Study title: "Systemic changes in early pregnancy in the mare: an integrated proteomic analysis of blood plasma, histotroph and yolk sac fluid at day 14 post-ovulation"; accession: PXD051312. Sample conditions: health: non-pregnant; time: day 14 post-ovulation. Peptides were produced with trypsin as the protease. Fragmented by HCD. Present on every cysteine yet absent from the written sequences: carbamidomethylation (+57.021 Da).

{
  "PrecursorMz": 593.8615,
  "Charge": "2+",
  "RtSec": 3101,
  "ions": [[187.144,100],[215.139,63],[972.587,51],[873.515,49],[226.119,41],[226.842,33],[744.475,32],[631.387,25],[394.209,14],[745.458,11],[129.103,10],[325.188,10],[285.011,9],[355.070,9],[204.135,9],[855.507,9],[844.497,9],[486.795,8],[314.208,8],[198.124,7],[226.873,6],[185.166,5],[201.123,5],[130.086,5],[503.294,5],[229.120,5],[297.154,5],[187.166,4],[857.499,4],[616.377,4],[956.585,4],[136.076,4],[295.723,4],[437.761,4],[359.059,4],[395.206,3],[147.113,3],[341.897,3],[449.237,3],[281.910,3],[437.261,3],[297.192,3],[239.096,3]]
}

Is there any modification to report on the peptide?
Modifications to report: none.

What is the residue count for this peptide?
11 residues long.

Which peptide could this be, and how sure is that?
TLVEIGRTLGK
Probability: 99%

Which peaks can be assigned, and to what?
129.10 [y1-H2O], 130.09 [y1-NH3], 147.11 [y1], 187.14 [a2], 201.12 [int VE-CO], 204.14 [y2], 215.14 [b2], 229.12 [int VE], 314.21 [b3], 437.26 [y8^2], 437.76 [y8^2 iso1], 486.80 [y9^2], 631.39 [y6], 744.48 [y7], 855.51 [y8-H2O], 873.52 [y8], 972.59 [y9]

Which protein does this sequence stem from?
Albumin (ALB, P35747), residues 445 to 455.

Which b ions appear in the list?
b2 and b3.

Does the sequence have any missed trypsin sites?
n = 1; after R7.

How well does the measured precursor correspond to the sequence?
theoretical_mz=593.8613; error=+0.3 ppm.